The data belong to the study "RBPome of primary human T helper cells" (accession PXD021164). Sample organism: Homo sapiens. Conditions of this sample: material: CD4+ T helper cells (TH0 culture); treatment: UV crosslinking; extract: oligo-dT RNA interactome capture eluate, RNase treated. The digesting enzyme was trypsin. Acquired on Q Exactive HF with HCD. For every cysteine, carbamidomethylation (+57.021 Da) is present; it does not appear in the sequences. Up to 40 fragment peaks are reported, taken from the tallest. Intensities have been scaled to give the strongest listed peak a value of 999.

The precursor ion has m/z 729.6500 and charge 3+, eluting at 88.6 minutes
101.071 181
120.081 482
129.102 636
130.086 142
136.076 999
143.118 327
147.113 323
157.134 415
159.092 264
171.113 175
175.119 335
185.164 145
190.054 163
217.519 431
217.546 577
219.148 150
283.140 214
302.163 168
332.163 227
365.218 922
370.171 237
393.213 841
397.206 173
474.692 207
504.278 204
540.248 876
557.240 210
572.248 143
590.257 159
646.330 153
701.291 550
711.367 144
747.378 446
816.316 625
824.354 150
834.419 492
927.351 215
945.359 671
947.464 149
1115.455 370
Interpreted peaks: Y immonium at 136.076, a4+ at 365.218, b5+ at 540.248, b4+ at 393.213, y8+ at 945.359, y1-H2O+ at 129.102, y7+ at 816.316, y6+ at 701.291, y10+ at 1115.455, int GL-CO at 143.118, y1+ at 147.113, int PGQS at 370.171, int AIM(+15.99) at 332.163, y8-H2O+ at 927.351, int PGQ at 283.140, y4+ at 557.240, Q immonium at 101.071, int GL at 171.113, y3+ at 397.206, int PGQSYG at 590.257, y15++ at 824.354, y1-NH3+ at 130.086
Possible identities: {"(-17.03)-QPAIM(+15.99)PGQSYGLEDGSCSYK": "probable, 90%"}
Molecular formula: C93H139N23O34S2; Precursor error: -0.7 ppm; Share of listed intensity explained: 65%; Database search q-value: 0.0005